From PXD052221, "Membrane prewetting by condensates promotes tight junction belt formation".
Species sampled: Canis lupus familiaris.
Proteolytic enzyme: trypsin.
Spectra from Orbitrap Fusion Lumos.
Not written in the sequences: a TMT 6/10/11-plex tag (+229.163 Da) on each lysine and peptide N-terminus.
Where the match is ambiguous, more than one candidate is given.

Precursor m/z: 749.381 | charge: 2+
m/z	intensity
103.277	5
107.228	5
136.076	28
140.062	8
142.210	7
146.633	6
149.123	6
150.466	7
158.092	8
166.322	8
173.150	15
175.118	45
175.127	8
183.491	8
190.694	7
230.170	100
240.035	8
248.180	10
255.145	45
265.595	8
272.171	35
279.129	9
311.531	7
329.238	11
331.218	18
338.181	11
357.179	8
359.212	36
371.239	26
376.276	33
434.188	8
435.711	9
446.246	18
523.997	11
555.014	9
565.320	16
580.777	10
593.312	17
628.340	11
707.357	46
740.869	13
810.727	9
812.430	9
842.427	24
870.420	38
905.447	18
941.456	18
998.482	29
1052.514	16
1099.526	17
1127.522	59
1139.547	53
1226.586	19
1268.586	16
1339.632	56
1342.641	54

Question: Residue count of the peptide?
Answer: The peptide is 11 residues long.

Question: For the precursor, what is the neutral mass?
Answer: A neutral mass of 1496.747 Da follows from (m/z − 1.00728) × 2.

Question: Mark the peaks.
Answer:
cleaved tag	230.17
b8	1127.52
y10	1139.55
b4	707.36
y2-NH3	255.15
y1	175.12
b5	870.42
b1	359.21
y2	272.17
b7	998.48
imm Y	136.08
y3	371.24
a5	842.43
b9	1226.59
b6	941.46
b2	446.25
a1	331.22
y8	905.45
a8	1099.53
b3	593.31
y9	1052.51
a3	565.32
parent-NH3++	740.87
y6	628.34
int. AGEV	357.18
y1-NH3	158.09

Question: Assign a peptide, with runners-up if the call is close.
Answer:
1. ESFNYAGEVPR - 0.99

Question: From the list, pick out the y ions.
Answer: y1, y2, y3, y6, y8, y9 and y10.

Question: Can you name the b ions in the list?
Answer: b1, b2, b3, b4, b5, b6, b7, b8 and b9.